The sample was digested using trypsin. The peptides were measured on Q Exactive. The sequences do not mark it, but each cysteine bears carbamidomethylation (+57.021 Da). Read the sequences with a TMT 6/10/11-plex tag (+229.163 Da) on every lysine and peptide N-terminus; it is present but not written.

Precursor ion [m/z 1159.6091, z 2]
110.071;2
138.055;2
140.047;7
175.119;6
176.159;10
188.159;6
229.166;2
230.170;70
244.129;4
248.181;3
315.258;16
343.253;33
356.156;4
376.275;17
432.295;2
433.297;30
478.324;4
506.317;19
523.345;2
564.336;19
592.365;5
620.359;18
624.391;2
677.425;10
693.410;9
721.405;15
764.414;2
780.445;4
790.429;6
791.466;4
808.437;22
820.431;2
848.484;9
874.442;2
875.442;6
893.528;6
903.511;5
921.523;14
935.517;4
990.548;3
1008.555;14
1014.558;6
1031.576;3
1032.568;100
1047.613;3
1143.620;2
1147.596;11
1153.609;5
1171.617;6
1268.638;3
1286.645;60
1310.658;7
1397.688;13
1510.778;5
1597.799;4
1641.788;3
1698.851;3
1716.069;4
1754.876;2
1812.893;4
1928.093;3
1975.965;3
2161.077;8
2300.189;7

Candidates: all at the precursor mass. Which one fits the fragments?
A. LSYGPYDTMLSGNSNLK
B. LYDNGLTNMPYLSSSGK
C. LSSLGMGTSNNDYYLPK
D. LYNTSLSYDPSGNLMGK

D, namely LYNTSLSYDPSGNLMGK.

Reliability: 0.99
Peak identities: y8 at 1032.57 | cleaved tag at 230.17 | b9 at 1286.65 | b1 at 343.25 | y2 at 433.30 | b5 at 808.44 | y3 at 564.34 | b2 at 506.32 | b3 at 620.36 | y1 at 376.28 | a1 at 315.26 | b4 at 721.41 | b6 at 921.52 | b7 at 1008.56 | y11 at 1397.69 | y9 at 1147.60 | y4 at 677.43 | a4 at 693.41 | y6 at 848.48 | y10 at 1310.66 | a6 at 893.53 | b5-H2O at 790.43 | y8-H2O at 1014.56 | b8 at 1171.62 | b8-H2O at 1153.61 | a3 at 592.37 | y12 at 1510.78 | b6-H2O at 903.51 | y15 at 1812.89 | y5 at 791.47 | y7 at 935.52 | y13 at 1597.80 | a2 at 478.32 | int PSGN at 356.16 | a5 at 780.45 | b13 at 1641.79 | b7-H2O at 990.55 | y14 at 1698.85 | b9-H2O at 1268.64 | y16 at 1975.97 | b14 at 1754.88 | a8 at 1143.62